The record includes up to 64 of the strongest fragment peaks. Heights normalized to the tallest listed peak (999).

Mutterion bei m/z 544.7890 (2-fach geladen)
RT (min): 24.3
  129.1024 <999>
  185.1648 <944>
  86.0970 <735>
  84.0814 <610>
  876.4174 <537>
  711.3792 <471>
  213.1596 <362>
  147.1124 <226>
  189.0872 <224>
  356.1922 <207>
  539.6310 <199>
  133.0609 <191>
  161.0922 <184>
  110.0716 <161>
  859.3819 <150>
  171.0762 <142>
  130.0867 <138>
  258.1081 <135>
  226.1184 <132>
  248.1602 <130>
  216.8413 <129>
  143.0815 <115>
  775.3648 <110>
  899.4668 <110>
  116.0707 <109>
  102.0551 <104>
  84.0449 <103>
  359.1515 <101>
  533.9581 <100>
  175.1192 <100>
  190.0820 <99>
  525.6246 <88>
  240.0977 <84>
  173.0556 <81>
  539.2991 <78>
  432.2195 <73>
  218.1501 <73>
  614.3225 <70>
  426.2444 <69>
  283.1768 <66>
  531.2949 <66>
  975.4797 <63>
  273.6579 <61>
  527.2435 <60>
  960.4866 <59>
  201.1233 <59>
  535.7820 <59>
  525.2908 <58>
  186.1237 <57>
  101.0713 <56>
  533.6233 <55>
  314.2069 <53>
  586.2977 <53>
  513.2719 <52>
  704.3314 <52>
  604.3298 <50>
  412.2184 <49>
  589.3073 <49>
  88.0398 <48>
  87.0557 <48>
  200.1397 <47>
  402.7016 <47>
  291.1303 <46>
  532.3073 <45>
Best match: IVTADRAATGN
Probability correct: 99%
Other candidates: none in contention
PTMs: none
Molecular formula: C44H77N15O17
Calculated mass: 1087.5622 Da
Backbone bonds with an ion: 8 of 10
Protein match: KH domain-containing RNA-binding protein QKI (Qki, Q9QYS9)
Position in protein: 331-341
Species: Mus musculus
Order not fixed by the main ion series: R6-A8
Ion assignments:
  129.1024 <999> "n/a"
  185.1648 <944> "a2"
  86.0970 <735> "Imm-L/I"
  84.0814 <610> "n/a"
  876.4174 <537> "y9"
  711.3792 <471> "n/a"
  213.1596 <362> "b2"
  147.1124 <226> "n/a"
  189.0872 <224> "n/a"
  356.1922 <207> "n/a"
  539.6310 <199> "n/a"
  133.0609 <191> "y1"
  161.0922 <184> "n/a"
  110.0716 <161> "n/a"
  859.3819 <150> "y9-NH3"
  171.0762 <142> "n/a"
  130.0867 <138> "n/a"
  258.1081 <135> "n/a"
  226.1184 <132> "n/a"
  248.1602 <130> "n/a"
  216.8413 <129> "n/a"
  143.0815 <115> "n/a"
  775.3648 <110> "y8"
  899.4668 <110> "n/a"
  116.0707 <109> "n/a"
  102.0551 <104> "n/a"
  84.0449 <103> "n/a"
  359.1515 <101> "n/a"
  533.9581 <100> "n/a"
  175.1192 <100> "n/a"
  190.0820 <99> "y2"
  525.6246 <88> "n/a"
  240.0977 <84> "n/a"
  173.0556 <81> "y2-NH3"
  539.2991 <78> "n/a"
  432.2195 <73> "n/a"
  218.1501 <73> "n/a"
  614.3225 <70> "n/a"
  426.2444 <69> "n/a"
  283.1768 <66> "n/a"
  531.2949 <66> "n/a"
  975.4797 <63> "y10"
  273.6579 <61> "n/a"
  527.2435 <60> "n/a"
  960.4866 <59> "n/a"
  201.1233 <59> "n/a"
  535.7820 <59> "p-H2O++"
  525.2908 <58> "n/a"
  186.1237 <57> "n/a"
  101.0713 <56> "n/a"
  533.6233 <55> "n/a"
  314.2069 <53> "b3"
  586.2977 <53> "n/a"
  513.2719 <52> "n/a"
  704.3314 <52> "y7"
  604.3298 <50> "n/a"
  412.2184 <49> "n/a"
  589.3073 <49> "y6"
  88.0398 <48> "Imm-D"
  87.0557 <48> "Imm-N"
  200.1397 <47> "n/a"
  402.7016 <47> "n/a"
  291.1303 <46> "y3"
  532.3073 <45> "n/a"

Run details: The sample was obtained from Mus musculus. The sample: strain: NRAS-mutated mouse melanoma cells; material: cultured melanoma cells; medium: HAM F-12 with 10% fetal bovine serum; extract: anti-ARAF immunoprecipitation, on-bead tryptic digest. Digestion was done with trypsin. Setup: Q Exactive HF-X, HCD.